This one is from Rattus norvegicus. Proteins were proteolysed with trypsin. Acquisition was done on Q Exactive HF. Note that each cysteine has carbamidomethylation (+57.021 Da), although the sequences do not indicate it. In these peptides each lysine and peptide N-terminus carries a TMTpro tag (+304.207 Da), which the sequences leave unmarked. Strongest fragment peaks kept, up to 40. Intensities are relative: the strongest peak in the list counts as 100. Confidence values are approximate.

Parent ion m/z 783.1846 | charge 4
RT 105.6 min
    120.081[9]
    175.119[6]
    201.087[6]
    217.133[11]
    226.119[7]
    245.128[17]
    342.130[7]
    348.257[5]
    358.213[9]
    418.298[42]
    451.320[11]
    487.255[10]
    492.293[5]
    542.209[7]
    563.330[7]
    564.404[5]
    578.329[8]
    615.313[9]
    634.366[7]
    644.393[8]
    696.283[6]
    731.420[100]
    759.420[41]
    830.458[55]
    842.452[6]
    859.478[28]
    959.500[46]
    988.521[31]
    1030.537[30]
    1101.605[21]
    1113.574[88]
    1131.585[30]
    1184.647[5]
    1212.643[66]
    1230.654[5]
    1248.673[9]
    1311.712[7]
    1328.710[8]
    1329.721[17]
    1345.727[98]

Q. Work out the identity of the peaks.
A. 120.081 imm(F) | 175.119 y1 | 201.087 AE internal | 217.133 PF-CO internal | 226.119 QP internal | 245.128 PF internal | 342.130 PED internal | 358.213 PFL internal | 418.298 b1 | 487.255 PFLE internal | 492.293 y4 | 542.209 PEDAE internal | 563.330 y5 | 615.313 PFLEQ internal | 634.366 y6 | 644.393 b3 | 731.420 y7 | 759.420 b4 | 830.458 b5 | 842.452 y8-NH3 | 859.478 y8 | 959.500 b6 | 988.521 y9 | 1030.537 b7 | 1101.605 y10 | 1113.574 b8-H2O | 1131.585 b8 | 1212.643 b9-H2O | 1230.654 b9 | 1248.673 y11 | 1311.712 b10-H2O | 1328.710 y12-NH3 | 1329.721 b10 | 1345.727 y12

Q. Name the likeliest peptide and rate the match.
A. IPEDAEATVVLVGSVPFLEQPAAAFVR [almost certain]

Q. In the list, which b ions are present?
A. b1, b3, b4, b5, b6, b7, b8, b9 and b10.

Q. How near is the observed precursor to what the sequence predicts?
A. The calculated m/z is 783.1843, so the error is +0.3 ppm.

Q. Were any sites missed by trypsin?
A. The peptide contains none.